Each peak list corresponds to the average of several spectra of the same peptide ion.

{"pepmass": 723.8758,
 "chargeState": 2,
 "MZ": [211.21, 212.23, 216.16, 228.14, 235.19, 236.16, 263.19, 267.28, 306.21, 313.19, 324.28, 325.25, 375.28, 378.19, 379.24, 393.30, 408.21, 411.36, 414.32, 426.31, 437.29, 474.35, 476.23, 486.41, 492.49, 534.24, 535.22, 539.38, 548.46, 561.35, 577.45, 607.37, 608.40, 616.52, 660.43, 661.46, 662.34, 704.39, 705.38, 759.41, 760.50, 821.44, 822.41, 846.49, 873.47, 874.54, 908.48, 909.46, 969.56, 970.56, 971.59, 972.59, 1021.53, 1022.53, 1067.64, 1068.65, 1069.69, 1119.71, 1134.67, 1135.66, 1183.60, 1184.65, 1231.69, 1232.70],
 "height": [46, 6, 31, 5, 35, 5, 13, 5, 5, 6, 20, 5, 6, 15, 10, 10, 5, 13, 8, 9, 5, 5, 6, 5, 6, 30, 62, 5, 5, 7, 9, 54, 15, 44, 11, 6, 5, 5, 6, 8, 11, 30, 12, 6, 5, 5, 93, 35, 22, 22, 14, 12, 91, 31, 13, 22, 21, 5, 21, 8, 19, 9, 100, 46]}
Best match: SQPLLSVN(+0.98)GLMMR - 99%
Modified residues: deamidation on N8; Chemical formula: C61H107N17O19S2; Calculated mass: 1445.7371 Da; Share of listed intensity explained: 54%; Species: Escherichia coli; Stretches of unproven order: S1-Q2, V7-N8, G9-L10, M12-R13
Fragment matches: 306.21 y2, 437.29 y3, 607.37 y5, 821.44 y7, 411.36 y7++, 908.48 y8, 1021.53 y9, 1134.67 y10, 1231.69 y11, 616.52 y11++, 216.16 b2, 313.19 b3, 426.31 b4, 539.38 b5, 704.39 y6-H2O, 705.38 y6-NH3, 408.21 b4-H2O, 822.41 y7 13C, 909.46 y8 13C, 1022.53 y9 13C, 1135.66 y10 13C, 1232.70 y11 13C

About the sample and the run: The analysed material came from Escherichia coli. Fragmented by HCD. Fragment tolerance: 0.5 m/z.